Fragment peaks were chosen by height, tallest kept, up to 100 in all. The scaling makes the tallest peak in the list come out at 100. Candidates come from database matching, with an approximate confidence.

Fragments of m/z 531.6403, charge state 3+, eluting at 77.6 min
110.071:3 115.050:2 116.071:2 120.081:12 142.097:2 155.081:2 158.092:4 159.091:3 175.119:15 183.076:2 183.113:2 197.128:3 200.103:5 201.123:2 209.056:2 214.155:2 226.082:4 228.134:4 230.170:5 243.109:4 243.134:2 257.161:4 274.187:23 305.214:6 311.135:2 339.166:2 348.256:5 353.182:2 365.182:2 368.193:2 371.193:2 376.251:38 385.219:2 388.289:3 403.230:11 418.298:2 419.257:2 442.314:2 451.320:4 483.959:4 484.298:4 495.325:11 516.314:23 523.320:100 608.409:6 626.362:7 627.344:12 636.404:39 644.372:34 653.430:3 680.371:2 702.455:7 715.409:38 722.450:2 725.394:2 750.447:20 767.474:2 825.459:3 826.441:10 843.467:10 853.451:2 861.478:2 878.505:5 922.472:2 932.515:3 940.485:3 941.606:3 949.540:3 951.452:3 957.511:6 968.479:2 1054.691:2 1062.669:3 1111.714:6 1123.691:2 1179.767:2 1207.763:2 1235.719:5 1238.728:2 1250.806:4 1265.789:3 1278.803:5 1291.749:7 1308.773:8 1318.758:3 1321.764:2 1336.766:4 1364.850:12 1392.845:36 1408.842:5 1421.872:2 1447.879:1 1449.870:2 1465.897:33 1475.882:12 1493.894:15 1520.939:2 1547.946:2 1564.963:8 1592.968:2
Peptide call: (tmtpro)-AFLNQAQIEVR
Probability: 99%
Mods: a TMTpro tag on the N-terminus; Formula: C65[13C]7H118N18[15N]2O20; Precursor mass error: -1.0 ppm; Explained intensity: 63%; Bond coverage: 10 of 10; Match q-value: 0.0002; Source protein: Dual specificity tyrosine-phosphorylation-regulated kinase 1A (Dyrk1a, Q63470)
Fragment ions: imm. F 120.081, y1-NH3 158.092, y1 175.119, internal QA 200.103, internal LN 228.134, internal NQ 243.109, internal IE 243.134, y2-NH3 257.161, y2 274.187, tag ion 305.214, a1 348.256, internal QIE-H2O 353.182, internal QIE 371.193, b1 376.251, y3-H2O 385.219, y3 403.230, a2 495.325, y4 516.314, b2 523.320, a3 608.409, y5-H2O 626.362, y5-NH3 627.344, b3 636.404, y5 644.372, y6 715.409, a4 722.450, b4 750.447, y7-H2O 825.459, y7-NH3 826.441, y7 843.467, b5-NH3 861.478, b5 878.505, b6-NH3 932.515, y8-NH3 940.485, b6 949.540, y8 957.511

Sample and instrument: The sample material stems from Rattus norvegicus. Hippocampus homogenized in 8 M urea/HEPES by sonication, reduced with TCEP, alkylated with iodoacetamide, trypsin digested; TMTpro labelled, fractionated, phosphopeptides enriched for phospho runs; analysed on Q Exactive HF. Conditions of this sample: material: hippocampus; time: young adult (8 weeks old at start); tmt mix: ethanol gavage and water gavage rats; fraction: 8. Enzyme: trypsin. The mass spectrometer was Q Exactive HF.